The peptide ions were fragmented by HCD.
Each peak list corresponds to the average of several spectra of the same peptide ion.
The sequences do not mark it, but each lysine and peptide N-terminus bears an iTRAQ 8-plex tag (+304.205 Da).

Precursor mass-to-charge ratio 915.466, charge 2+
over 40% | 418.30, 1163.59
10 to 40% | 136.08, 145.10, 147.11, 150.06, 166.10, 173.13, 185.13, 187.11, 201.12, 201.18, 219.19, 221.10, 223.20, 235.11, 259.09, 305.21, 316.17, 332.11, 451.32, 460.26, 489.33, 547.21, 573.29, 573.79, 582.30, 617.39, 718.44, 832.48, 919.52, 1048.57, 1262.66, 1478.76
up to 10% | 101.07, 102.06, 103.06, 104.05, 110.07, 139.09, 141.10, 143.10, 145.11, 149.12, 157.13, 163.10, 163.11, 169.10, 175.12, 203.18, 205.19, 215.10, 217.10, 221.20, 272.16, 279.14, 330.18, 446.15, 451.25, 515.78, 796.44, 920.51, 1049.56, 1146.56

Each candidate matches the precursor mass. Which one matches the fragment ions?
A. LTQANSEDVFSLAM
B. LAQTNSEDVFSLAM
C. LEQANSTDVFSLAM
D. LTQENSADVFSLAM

B: LAQTNSEDVFSLAM. Matching the b and y ions to the spectrum gives 9 for A, 11 for B, 6 for C and 6 for D.

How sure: very strong
Assigned peaks: 101.07: immonium Q, 102.06: immonium E, 104.05: immonium M, 150.06: y(1), 157.13: LA-28 internal, 173.13: SL-28 internal, 185.13: LA internal, 187.11: DV-28 internal, 201.12: SL internal, 215.10: DV internal, 217.10: FS-18 internal, 221.10: y(2), 235.11: FS internal, 272.16: SLA internal, 305.21: tag ion, 316.17: y(3)-18, 332.11: SED internal, 418.30: b(1), 446.15: NSED internal, 489.33: b(2), 617.39: b(3), 718.44: b(4), 832.48: b(5), 919.52: b(6), 1048.57: b(7), 1146.56: b(8)-17, 1163.59: b(8), 1262.66: b(9), 1478.76: b(11)-18